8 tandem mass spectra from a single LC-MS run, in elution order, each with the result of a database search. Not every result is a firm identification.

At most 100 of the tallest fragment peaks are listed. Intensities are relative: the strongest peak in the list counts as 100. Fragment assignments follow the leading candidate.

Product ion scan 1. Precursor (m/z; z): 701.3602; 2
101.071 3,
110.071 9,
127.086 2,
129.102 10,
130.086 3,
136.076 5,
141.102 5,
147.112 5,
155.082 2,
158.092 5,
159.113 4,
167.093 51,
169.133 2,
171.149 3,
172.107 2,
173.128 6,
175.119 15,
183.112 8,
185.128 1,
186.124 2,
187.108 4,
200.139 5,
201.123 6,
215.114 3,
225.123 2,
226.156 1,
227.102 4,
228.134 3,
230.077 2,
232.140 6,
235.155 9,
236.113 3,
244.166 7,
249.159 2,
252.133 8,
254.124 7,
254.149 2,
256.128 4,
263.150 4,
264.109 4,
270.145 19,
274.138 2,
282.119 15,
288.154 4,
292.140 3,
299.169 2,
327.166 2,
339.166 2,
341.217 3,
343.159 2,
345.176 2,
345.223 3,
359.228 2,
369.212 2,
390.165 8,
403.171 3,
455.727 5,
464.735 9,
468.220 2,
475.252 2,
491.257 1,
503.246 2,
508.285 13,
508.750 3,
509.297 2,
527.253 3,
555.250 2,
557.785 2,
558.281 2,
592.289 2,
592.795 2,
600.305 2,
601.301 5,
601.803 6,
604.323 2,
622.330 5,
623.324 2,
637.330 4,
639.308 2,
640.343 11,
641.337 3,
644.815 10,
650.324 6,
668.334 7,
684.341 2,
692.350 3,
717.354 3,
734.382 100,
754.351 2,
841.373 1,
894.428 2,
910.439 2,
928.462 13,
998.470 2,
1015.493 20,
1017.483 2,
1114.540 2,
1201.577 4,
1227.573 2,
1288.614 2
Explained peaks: H immonium at 110.07 | Y immonium at 136.08 | y1-NH3 at 158.09 | internal SV-CO at 159.11 | a2 at 173.13 | y1 at 175.12 | b2-H2O at 183.11 | internal SV at 187.11 | b2 at 201.12 | y2-NH3 at 215.11 | internal PE at 227.10 | y2 at 232.14 | internal SH[Carbamidomethyl]-CO at 254.12 | internal SSV-H2O at 256.13 | internal SH[Carbamidomethyl]-H2O at 264.11 | b3-H2O at 270.15 | internal SSV at 274.14 | internal SH[Carbamidomethyl] at 282.12 | b3 at 288.15 | internal H[Carbamidomethyl]P at 292.14 | y3 at 345.22 | b4-H2O at 369.21 | internal PEY at 390.17 | y7-H2O(2+) at 455.73 | y7(2+) at 464.74 | internal SVSH[Carbamidomethyl] at 468.22 | y4-NH3 at 491.26 | internal PEYI at 503.25 | y4 at 508.29 | y9(2+) at 557.79 | y10-H2O(2+) at 592.29 | y10-H2O(2+) iso1 at 592.80 | y10(2+) at 601.30 | y10(2+) iso1 at 601.80 | y5 at 637.33 | a6 at 640.34 | y11(2+) at 644.82 | b6-H2O at 650.32 | b6 at 668.33 | parent-H2O(2+) at 692.35 | y6-NH3 at 717.35 | y6 at 734.38 | b8 at 894.43 | y7 at 928.46 | y8-NH3 at 998.47 | y8 at 1015.49 | y11 at 1288.61
Shortlist: {"LSSVSH[Carbamidomethyl]PEYIGR": "probable, 90%"}
Explained intensity: 65%
Species: Escherichia coli
Measured neutral mass: 1400.706 Da

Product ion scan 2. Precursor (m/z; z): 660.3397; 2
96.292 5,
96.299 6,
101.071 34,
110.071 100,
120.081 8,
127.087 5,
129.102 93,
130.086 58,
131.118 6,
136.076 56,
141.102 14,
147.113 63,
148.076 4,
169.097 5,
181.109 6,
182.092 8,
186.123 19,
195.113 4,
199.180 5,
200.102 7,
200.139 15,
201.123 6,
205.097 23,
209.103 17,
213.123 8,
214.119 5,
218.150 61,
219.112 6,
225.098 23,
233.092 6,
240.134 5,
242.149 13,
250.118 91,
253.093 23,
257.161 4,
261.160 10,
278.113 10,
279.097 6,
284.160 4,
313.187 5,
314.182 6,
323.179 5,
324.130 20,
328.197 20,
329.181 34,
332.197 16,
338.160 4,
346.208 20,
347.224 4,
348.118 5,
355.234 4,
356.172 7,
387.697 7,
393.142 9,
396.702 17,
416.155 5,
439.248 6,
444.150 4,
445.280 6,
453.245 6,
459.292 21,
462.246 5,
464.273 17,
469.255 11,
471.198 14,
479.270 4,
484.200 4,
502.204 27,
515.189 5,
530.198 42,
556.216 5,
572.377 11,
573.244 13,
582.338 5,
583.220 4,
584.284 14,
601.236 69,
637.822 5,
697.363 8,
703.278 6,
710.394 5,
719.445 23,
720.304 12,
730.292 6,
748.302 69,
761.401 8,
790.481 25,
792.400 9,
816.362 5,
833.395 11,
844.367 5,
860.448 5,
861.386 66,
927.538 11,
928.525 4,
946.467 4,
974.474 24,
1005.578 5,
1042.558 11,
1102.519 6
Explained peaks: Q immonium at 101.07 | H immonium at 110.07 | F immonium at 120.08 | y1-H2O at 129.10 | y1-NH3 at 130.09 | Y immonium at 136.08 | y1 at 147.11 | internal HA-CO at 181.11 | internal QA at 200.10 | y2-H2O at 200.14 | y2-NH3 at 201.12 | internal HA at 209.10 | y2 at 218.15 | internal AF at 219.11 | internal DH-CO at 225.10 | internal LQ at 242.15 | a2 at 250.12 | internal DH at 253.09 | internal FL at 261.16 | b2 at 278.11 | internal YD at 279.10 | internal LQA at 313.19 | internal DHA at 324.13 | y3-H2O at 328.20 | y3-NH3 at 329.18 | internal AFL at 332.20 | y3 at 346.21 | internal LLQ at 355.23 | internal HAF at 356.17 | b3 at 393.14 | internal YDH at 416.16 | internal AFLL at 445.28 | y4 at 459.29 | y8(2+) at 464.27 | internal HAFL at 469.26 | internal DHAF at 471.20 | a4 at 502.20 | b4 at 530.20 | y5 at 572.38 | a5 at 573.24 | b5-H2O at 583.22 | b5 at 601.24 | y6 at 719.45 | a6 at 720.30 | b6-H2O at 730.29 | b6 at 748.30 | y7 at 790.48 | a7 at 833.40 | b7 at 861.39 | y8 at 927.54 | b8 at 974.47 | y9 at 1042.56
Shortlist: {"[Carbamidomethyl]-GYDHAFLLQAK": "favoured, 75%"}
Measured neutral mass: 1318.665 Da

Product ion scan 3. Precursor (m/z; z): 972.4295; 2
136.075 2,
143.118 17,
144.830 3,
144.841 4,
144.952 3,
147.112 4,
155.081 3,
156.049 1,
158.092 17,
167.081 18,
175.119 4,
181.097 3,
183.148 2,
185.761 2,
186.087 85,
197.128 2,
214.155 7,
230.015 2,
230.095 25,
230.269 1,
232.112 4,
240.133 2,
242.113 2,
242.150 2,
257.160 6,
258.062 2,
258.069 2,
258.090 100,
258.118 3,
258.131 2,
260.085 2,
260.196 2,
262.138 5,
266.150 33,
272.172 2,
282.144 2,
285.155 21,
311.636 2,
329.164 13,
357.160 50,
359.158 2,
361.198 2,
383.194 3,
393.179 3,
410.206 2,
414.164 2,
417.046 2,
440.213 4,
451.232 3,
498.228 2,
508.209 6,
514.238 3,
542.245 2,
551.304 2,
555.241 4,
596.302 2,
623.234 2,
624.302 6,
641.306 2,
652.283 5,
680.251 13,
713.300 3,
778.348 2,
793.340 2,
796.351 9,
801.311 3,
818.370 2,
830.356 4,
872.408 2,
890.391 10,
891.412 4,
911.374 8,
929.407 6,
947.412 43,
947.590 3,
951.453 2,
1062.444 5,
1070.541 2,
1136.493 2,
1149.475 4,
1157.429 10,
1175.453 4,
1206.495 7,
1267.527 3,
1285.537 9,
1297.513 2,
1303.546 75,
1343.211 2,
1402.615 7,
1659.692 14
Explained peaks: y1 at 147.11 | internal PG at 155.08 | a2 at 158.09 | b2 at 186.09 | internal VP at 197.13 | internal PC[Carbamidomethyl]-CO at 230.10 | internal PGS at 242.11 | a3 at 257.16 | internal PC[Carbamidomethyl] at 258.09 | y2 at 262.14 | b3 at 285.16 | internal VPC[Carbamidomethyl] at 357.16 | internal DGPL at 383.19 | y3 at 393.18 | internal PGSDG at 414.16 | y4 at 508.21 | b5 at 542.25 | y5 at 623.23 | b6 at 641.31 | y13(2+) at 652.28 | y6 at 680.25 | y7 at 793.34 | y16(2+) at 830.36 | y8 at 890.39 | y9-H2O at 929.41 | y9 at 947.41 | y10 at 1062.44 | y11 at 1149.48 | y12 at 1206.50 | y13-H2O at 1285.54 | y13 at 1303.55 | y14 at 1402.62 | y16 at 1659.69
Shortlist: {"[Carbamidomethyl]-AGVPC[Carbamidomethyl]VPGSDGPLGDDMDK": "favoured, 70%"}
Measured neutral mass: 1942.844 Da

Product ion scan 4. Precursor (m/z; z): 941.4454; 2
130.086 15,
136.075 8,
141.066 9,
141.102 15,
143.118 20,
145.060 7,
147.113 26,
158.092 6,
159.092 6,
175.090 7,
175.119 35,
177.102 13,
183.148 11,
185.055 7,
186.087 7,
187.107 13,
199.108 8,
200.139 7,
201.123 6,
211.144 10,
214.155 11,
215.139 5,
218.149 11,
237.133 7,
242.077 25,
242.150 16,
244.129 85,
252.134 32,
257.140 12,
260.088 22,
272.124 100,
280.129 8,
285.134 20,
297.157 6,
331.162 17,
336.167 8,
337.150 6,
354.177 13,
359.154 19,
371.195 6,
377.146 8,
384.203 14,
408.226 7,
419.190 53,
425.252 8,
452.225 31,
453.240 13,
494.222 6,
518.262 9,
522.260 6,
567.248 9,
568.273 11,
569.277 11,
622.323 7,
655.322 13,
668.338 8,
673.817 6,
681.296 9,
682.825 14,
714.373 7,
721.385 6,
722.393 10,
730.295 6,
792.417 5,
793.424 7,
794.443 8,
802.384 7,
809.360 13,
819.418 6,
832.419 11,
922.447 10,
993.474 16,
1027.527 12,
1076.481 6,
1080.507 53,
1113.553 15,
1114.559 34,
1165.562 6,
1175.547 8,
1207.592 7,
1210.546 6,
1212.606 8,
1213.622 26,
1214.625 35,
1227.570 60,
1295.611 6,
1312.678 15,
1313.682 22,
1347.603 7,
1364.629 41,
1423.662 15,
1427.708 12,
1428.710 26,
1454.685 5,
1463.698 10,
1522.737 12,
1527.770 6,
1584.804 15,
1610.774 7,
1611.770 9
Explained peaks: Y immonium at 136.08 | a1 at 145.06 | y1-NH3 at 158.09 | y1 at 175.12 | internal IQ-CO at 214.16 | internal VH at 237.13 | internal IQ at 242.15 | a2 at 244.13 | internal HF-CO at 257.14 | b2 at 272.12 | internal HF at 285.13 | internal FVH at 384.20 | b3 at 419.19 | y3 at 452.23 | b4 at 518.26 | y4 at 567.25 | b5 at 655.32 | y11-H2O(2+) at 673.82 | y5 at 681.30 | y11(2+) at 682.83 | b6 at 802.38 | y6 at 809.36 | y7 at 922.45 | y8 at 993.47 | y9 at 1080.51 | y10-NH3 at 1210.55 | y10 at 1227.57 | y11-NH3 at 1347.60 | y11 at 1364.63 | y12 at 1463.70 | y13 at 1610.77 | y13 iso1 at 1611.77
Shortlist: {"[Carbamidomethyl]-DVFVHFSAIQNDNYR": "favoured, 70%"}
Measured neutral mass: 1880.876 Da

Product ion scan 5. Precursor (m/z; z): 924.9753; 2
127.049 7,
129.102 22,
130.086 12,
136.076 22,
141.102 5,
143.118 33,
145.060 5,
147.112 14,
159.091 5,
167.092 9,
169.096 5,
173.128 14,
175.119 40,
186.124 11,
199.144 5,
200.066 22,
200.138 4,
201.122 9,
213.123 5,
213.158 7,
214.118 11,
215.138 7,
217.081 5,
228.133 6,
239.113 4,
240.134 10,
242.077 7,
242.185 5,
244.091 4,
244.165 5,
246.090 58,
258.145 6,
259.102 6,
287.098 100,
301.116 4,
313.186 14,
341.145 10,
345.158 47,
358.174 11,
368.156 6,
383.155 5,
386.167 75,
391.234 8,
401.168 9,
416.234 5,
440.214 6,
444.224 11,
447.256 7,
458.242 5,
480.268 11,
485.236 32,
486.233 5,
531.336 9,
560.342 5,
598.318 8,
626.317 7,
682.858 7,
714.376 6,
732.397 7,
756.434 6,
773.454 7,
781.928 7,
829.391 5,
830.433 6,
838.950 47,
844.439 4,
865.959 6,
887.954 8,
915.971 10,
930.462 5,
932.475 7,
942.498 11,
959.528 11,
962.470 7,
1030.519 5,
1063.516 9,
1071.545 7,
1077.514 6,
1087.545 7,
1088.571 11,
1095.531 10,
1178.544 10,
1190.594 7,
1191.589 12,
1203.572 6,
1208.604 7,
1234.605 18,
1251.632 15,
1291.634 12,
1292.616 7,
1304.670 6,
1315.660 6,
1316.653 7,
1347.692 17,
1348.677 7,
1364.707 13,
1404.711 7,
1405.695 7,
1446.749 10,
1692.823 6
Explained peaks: Y immonium at 136.08 | a1 at 145.06 | internal SL-CO at 173.13 | y1 at 175.12 | internal NV-CO at 186.12 | internal VV at 199.14 | internal SL at 201.12 | internal VI at 213.16 | internal NV at 214.12 | internal ES at 217.08 | a2 at 259.10 | b2 at 287.10 | internal NVV at 313.19 | a3 at 358.17 | b3-H2O at 368.16 | b3 at 386.17 | y8(2+) at 480.27 | b4 at 485.24 | y4 at 531.34 | b5 at 598.32 | y10(2+) at 626.32 | y11(2+) at 682.86 | y12(2+) at 732.40 | y6-NH3 at 756.43 | y6 at 773.45 | y13(2+) at 781.93 | y14-NH3(2+) at 830.43 | y14(2+) at 838.95 | parent-H2O(2+) at 915.97 | y8-NH3 at 942.50 | y8 at 959.53 | y9-NH3 at 1071.55 | y9 at 1088.57 | y10-NH3 at 1234.61 | y10 at 1251.63 | y11-NH3 at 1347.69 | y11 at 1364.71 | y12-NH3 at 1446.75
Shortlist: {"[Carbamidomethyl]-DNVVIYEGELESLRR": "probable, 85%"}
Explained intensity: 52%
Species: Escherichia coli
Measured neutral mass: 1847.936 Da

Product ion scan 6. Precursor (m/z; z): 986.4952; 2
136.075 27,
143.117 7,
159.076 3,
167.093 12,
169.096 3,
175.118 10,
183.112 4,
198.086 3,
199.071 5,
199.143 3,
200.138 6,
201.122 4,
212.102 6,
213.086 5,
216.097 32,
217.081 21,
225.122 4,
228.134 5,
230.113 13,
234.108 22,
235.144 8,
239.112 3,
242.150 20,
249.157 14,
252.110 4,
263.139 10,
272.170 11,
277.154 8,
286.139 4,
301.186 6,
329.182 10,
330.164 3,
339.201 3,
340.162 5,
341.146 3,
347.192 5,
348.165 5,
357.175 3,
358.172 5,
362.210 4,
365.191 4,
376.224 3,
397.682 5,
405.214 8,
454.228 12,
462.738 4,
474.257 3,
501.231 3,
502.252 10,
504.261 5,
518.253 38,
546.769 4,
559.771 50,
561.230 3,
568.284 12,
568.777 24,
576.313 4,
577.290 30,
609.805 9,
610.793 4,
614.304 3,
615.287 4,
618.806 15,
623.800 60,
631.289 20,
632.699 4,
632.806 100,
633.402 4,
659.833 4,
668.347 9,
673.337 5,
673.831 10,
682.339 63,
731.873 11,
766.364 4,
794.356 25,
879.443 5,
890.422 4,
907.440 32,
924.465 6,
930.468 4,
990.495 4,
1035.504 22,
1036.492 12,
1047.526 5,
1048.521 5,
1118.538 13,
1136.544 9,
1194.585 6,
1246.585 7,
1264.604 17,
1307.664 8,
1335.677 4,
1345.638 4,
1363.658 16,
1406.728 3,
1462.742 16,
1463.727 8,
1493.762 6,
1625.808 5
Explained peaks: Y immonium at 136.08 | a1 at 167.09 | internal VV at 199.14 | internal QV-CO at 200.14 | internal QT-H2O at 212.10 | y2-H2O at 216.10 | y2-NH3 at 217.08 | internal QV at 228.13 | internal QT at 230.11 | y2 at 234.11 | internal VY-CO at 235.14 | internal LQ at 242.15 | internal YL-CO at 249.16 | b2 at 252.11 | internal VY at 263.14 | internal YL at 277.15 | y3-H2O at 329.18 | y3-NH3 at 330.16 | internal QTQ-H2O at 340.16 | y3 at 347.19 | internal QTQ at 358.17 | internal VVY at 362.21 | b3 at 365.19 | internal VYL at 376.22 | internal YLQ at 405.21 | a4 at 474.26 | b4 at 502.25 | b8(2+) at 518.25 | b9-H2O(2+) at 559.77 | b9(2+) at 568.78 | b10-H2O(2+) at 623.80 | b5 at 631.29 | b10(2+) at 632.81 | b11-H2O(2+) at 673.34 | b11-NH3(2+) at 673.83 | b11(2+) at 682.34 | b12(2+) at 731.87 | a6 at 766.36 | b6 at 794.36 | a7 at 879.44 | b7 at 907.44 | b8 at 1035.50 | y9-NH3 at 1048.52 | b9-H2O at 1118.54 | b9 at 1136.54 | b10-H2O at 1246.59 | b10 at 1264.60 | b12 at 1462.74 | b13 at 1625.81
Shortlist: {"H[Carbamidomethyl]GLHEYLQTQVVYLQS": "uncertain, 50%", "[Carbamidomethyl]-HGLHEYLQTQVVYLQS": "outside chance, 15%"}
Same sequence; the site is what is uncertain.
Measured neutral mass: 1970.976 Da

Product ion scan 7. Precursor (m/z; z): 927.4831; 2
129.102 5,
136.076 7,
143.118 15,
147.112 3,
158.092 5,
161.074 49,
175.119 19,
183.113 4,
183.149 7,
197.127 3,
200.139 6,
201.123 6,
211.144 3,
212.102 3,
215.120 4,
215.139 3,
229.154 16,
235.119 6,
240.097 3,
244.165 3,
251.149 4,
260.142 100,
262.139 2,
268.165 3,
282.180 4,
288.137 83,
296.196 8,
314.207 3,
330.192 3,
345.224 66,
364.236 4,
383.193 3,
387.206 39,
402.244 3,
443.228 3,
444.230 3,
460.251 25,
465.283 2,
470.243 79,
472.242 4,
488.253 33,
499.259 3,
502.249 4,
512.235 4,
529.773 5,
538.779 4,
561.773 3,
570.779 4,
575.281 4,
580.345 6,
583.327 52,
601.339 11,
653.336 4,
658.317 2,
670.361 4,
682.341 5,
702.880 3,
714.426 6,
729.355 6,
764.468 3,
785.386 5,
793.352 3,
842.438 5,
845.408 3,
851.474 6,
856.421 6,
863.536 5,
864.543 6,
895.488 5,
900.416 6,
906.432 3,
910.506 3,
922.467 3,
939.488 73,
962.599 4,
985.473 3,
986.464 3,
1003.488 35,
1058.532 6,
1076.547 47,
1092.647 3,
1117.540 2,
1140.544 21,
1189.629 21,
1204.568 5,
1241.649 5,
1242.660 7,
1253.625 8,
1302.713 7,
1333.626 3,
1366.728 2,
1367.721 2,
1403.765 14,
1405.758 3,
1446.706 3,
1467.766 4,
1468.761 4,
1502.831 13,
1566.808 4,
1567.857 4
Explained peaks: y1-NH3 at 158.09 | a1 at 161.07 | y1 at 175.12 | internal VT-H2O at 183.11 | internal PI-CO at 183.15 | internal TL-H2O at 197.13 | internal VT at 201.12 | internal PI at 211.14 | internal TL at 215.14 | internal HP at 235.12 | internal IH at 251.15 | a2 at 260.14 | internal PIA at 282.18 | b2 at 288.14 | internal VTL-H2O at 296.20 | internal VTL at 314.21 | y3 at 345.22 | internal LIH at 364.24 | b3 at 387.21 | y4-NH3 at 443.23 | y4 at 460.25 | internal TLIH at 465.28 | b4-H2O at 470.24 | b4 at 488.25 | y9(2+) at 502.25 | y10-CH4SO(2+) at 538.78 | y10-H2O(2+) at 561.77 | y10(2+) at 570.78 | y5 at 575.28 | b5-H2O at 583.33 | b5 at 601.34 | y6-CH4SO at 658.32 | b6 at 714.43 | y7-CH4SO at 729.36 | y7 at 793.35 | y8-CH4SO at 842.44 | b7 at 851.47 | parent-CH4SO(2+) at 895.49 | y8 at 906.43 | y9-CH4SO at 939.49 | y9-H2O at 985.47 | y9-NH3 at 986.46 | y9 at 1003.49 | y10-CH4SO at 1076.55 | y10 at 1140.54 | y11-CH4SO at 1189.63 | y11 at 1253.63 | y12-CH4SO at 1302.71 | y12 at 1366.73 | y12 iso1 at 1367.72 | y13-CH4SO at 1403.77 | y13 at 1467.77 | y13 iso1 at 1468.76 | y14-CH4SO at 1502.83 | y14 at 1566.81
Shortlist: {"[Carbamidomethyl]-MVVTLIHPIAM[Oxidation]DDGLR": "favoured, 75%"}
Measured neutral mass: 1852.952 Da

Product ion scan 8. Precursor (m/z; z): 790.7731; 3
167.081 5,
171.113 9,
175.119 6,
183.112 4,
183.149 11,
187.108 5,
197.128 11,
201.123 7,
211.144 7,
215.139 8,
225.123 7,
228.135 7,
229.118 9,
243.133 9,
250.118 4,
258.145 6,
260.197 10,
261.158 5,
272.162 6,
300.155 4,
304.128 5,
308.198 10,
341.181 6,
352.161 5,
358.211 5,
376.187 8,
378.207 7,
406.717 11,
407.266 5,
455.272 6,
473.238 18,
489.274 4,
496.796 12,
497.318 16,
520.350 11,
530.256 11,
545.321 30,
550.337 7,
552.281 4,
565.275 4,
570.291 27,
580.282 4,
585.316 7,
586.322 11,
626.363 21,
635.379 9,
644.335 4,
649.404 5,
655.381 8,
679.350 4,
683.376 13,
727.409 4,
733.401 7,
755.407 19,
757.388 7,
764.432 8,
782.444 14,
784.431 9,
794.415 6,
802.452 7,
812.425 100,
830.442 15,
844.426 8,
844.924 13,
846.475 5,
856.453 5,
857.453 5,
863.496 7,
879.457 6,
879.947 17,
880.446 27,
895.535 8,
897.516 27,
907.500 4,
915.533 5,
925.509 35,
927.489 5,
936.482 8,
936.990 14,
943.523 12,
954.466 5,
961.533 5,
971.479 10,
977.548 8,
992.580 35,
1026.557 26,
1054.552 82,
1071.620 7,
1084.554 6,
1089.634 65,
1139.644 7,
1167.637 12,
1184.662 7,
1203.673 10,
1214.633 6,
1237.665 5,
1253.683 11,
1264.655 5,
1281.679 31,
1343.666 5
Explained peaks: internal LG at 171.11 | internal PL-CO at 183.15 | internal DL-CO at 201.12 | internal PL at 211.14 | internal IE-CO at 215.14 | internal IE-H2O at 225.12 | internal LN at 228.14 | internal DL at 229.12 | internal IE at 243.13 | y2 at 260.20 | internal LF at 261.16 | internal GIE at 300.16 | internal PPL at 308.20 | internal PLF at 358.21 | internal LFD at 376.19 | b6(2+) at 378.21 | b7(2+) at 406.72 | y3 at 407.27 | internal PLFD at 473.24 | internal LFDL at 489.27 | y8(2+) at 496.80 | b4 at 497.32 | y4 at 520.35 | y9(2+) at 545.32 | internal PPLFD at 570.29 | internal PLFDL at 586.32 | b5 at 626.36 | y5 at 635.38 | internal PPLFDL at 683.38 | a6 at 727.41 | b6 at 755.41 | y6-H2O at 764.43 | y6 at 782.44 | a7 at 784.43 | b7-H2O at 794.42 | b7 at 812.43 | y7 at 895.54 | a8 at 897.52 | b8-H2O at 907.50 | b8 at 925.51 | y8 at 992.58 | a9 at 1026.56 | b9 at 1054.55 | y9-H2O at 1071.62 | y9 at 1089.63 | a10 at 1139.64 | b10 at 1167.64 | y10 at 1203.67 | a11 at 1253.68 | b11-NH3 at 1264.66 | b11 at 1281.68
Shortlist: {"[Carbamidomethyl]-RLGIEEGIELNPPLFDLFLK": "favoured, 65%"}
Measured neutral mass: 2369.297 Da

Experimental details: The material is from Escherichia coli. Digested with trypsin. The fragmentation method was HCD, and the measurements were made on Q Exactive.